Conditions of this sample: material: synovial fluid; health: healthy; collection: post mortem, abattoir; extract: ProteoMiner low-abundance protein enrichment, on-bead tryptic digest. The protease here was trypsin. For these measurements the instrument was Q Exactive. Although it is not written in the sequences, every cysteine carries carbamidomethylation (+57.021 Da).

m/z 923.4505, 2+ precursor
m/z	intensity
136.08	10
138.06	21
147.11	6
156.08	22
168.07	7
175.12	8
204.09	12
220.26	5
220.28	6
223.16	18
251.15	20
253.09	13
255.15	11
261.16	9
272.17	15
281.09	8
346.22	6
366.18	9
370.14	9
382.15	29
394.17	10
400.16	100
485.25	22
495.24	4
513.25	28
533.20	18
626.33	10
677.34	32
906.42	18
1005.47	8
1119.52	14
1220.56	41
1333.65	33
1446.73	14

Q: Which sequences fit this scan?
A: FDHLITNVNDNYQPR (0.99)

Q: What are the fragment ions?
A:
y1 175.12
y2 272.17
y5 677.34
y8 1005.47
y9 1119.52
y10 1220.56
y11 1333.65
y12 1446.73
b3 400.16
b4 513.25
b5 626.33
y2-17 255.15
b3-18 382.15
b4-18 495.24
a4 485.25
int HL-28 223.16
int HL 251.15
int DH 253.09
int DHL 366.18
imm Y 136.08